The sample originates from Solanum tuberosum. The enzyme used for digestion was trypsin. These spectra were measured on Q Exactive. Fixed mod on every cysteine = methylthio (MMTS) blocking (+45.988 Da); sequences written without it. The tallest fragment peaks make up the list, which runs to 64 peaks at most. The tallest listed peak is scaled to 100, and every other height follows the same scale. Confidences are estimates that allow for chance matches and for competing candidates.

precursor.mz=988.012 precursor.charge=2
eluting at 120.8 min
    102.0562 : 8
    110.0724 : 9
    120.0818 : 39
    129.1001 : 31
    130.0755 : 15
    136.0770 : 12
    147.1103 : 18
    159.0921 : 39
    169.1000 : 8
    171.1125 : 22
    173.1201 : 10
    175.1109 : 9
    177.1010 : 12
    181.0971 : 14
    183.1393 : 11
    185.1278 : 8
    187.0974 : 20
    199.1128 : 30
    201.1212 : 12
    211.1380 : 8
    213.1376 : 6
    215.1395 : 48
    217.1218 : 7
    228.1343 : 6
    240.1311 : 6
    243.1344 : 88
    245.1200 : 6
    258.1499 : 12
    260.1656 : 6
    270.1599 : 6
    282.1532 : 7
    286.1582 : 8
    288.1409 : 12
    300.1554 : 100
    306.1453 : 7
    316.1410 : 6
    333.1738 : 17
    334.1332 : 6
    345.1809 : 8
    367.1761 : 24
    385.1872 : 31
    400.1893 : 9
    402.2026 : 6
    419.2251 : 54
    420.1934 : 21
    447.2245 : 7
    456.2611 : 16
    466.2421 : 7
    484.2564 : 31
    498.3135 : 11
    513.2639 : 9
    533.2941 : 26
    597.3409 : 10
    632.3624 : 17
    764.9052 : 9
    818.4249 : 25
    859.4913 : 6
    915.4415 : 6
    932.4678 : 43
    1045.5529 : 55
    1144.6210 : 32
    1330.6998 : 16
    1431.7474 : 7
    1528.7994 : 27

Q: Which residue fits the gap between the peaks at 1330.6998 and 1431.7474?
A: The difference is 101.0476, which corresponds to threonine (T), residue mass 101.0477.

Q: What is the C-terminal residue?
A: Lysine, symbol K.

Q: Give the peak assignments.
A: {"102.0562": "immonium E", "120.0818": "immonium F", "147.1103": "y(1)", "159.0921": "immonium W", "201.1212": "internal LS", "215.1395": "a(2)", "228.1343": "internal IN", "243.1344": "b(2)", "300.1554": "b(3)", "333.1738": "y(3)", "367.1761": "internal PTW-18", "385.1872": "internal PTW", "402.2026": "y(4)-18", "447.2245": "b(4)", "484.2564": "internal PTWV", "533.2941": "y(5)", "597.3409": "internal PTWVI", "632.3624": "y(6)", "764.9052": "y(14)^2+", "818.4249": "y(8)", "915.4415": "y(9)-17", "932.4678": "y(9)", "1045.5529": "y(10)", "1144.6210": "y(11)", "1330.6998": "y(12)", "1431.7474": "y(13)", "1528.7994": "y(14)"}

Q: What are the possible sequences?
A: LEGFPTWVINGEVLSGEK
P(correct): 99%

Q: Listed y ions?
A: y1, y3, y5, y6, y8, y9, y10, y11, y12, y13 and y14.

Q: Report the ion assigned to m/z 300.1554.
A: The peak at m/z 300.1554 is the ion b(3), which here means the first 3 residues (LEG), charge 1+.

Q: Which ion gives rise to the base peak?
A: m/z 300.1554 represents b(3), namely the first 3 residues (LEG), charge 1+.